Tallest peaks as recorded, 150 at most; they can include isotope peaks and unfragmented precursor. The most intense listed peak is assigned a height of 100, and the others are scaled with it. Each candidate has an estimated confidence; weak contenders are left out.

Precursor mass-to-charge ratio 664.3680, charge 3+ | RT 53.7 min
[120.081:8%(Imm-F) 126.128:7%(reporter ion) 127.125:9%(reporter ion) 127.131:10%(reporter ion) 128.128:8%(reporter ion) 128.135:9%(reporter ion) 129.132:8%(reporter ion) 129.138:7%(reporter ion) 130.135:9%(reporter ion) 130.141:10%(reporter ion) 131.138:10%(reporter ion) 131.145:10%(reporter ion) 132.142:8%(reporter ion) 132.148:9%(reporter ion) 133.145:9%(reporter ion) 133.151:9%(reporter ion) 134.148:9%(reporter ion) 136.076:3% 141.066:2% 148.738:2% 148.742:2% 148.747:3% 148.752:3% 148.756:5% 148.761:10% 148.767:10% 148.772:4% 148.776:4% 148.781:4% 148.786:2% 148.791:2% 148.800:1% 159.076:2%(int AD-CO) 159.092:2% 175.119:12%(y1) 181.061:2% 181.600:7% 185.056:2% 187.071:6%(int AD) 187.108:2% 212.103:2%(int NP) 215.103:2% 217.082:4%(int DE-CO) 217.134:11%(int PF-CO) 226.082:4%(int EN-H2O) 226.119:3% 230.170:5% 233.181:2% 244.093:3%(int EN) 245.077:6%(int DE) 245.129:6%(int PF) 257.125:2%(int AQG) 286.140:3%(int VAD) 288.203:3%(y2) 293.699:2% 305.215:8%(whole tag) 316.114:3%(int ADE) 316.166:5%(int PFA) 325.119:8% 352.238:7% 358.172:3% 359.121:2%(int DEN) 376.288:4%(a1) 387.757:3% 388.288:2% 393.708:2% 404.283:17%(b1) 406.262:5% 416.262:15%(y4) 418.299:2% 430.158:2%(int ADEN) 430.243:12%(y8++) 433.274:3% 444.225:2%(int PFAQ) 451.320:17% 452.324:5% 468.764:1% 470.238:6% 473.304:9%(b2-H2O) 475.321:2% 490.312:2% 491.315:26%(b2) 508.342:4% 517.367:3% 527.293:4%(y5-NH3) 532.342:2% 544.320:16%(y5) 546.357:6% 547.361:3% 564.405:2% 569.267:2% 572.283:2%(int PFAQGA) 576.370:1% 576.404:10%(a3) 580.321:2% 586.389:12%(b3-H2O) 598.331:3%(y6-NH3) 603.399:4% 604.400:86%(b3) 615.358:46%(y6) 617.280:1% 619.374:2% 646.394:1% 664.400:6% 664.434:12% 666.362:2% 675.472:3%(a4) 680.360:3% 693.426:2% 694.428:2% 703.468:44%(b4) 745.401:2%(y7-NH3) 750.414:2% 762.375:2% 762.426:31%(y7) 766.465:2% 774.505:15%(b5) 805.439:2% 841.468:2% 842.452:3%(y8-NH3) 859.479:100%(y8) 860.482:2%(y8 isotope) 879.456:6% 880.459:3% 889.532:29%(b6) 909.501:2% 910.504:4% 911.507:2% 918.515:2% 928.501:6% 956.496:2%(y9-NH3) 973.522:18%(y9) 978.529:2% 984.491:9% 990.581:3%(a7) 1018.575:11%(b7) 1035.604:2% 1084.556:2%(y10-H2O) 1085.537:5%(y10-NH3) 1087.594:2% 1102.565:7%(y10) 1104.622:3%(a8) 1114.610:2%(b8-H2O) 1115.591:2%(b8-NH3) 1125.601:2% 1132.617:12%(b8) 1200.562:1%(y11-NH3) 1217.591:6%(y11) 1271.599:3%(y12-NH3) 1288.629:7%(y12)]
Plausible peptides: {"[+304.2071]-VSLVADENPFAQGALR": "high"}
Formula: C82[13C]7H144N22[15N]2O27 | Error: +0.7 ppm | Explained intensity: 75% | Bonds covered: 14 of 15 | Specificity: one end was not made by the enzyme

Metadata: Taxonomy: Mus musculus. Sample conditions: multiplex: pooled TMTpro-16plex channels of mixed experimental conditions. Proteins were cut into peptides with trypsin. Note that the data were acquired on Orbitrap Eclipse with HCD fragmentation.